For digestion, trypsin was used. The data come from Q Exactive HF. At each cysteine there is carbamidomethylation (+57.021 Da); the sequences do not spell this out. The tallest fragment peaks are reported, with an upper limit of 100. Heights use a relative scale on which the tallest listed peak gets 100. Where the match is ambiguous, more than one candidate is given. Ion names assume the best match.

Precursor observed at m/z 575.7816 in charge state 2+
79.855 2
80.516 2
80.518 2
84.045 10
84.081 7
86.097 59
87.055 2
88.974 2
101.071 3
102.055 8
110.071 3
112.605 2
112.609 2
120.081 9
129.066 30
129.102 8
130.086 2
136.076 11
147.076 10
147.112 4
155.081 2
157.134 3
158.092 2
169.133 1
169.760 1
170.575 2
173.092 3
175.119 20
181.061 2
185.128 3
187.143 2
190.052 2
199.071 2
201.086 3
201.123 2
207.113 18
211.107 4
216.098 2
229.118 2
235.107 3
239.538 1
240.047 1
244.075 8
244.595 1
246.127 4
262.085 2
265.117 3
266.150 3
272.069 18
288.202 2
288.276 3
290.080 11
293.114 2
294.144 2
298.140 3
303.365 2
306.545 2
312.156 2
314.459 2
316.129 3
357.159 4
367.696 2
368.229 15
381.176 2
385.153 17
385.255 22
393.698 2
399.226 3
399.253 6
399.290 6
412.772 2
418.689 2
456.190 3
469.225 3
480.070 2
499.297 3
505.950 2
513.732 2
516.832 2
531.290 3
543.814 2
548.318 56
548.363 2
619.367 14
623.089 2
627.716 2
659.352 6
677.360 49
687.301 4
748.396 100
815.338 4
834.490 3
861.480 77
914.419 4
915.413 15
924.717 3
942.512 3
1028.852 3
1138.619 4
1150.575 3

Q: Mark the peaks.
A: 748.40 y6, 861.48 y7, 86.10 Imm-L/I, 548.32 y4, 677.36 y5, 385.26 y3, 175.12 y1, 272.07 b2-H2O, 385.15 b3-H2O, 368.23 y3-NH3, 136.08 Imm-Y, 290.08 b2, 84.05 Imm-E-H2O, 102.06 a1, 659.35 y5-H2O, 173.09 AE-CO internal, 531.29 y4-NH3, 185.13 LA internal, 456.19 b4-H2O, 157.13 LA-CO internal, 266.15 y4-NH3++, 265.12 EY-CO internal, 201.09 AE internal, 262.09 a2, 293.11 EY internal, 288.20 y2, 158.09 y1-NH3

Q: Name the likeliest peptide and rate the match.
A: ECLAEYPLR
Confidence: secure, 99%

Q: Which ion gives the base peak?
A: m/z 748.396 is assigned as y6, that is, the last 6 residues (AEYPLR), charge 1+.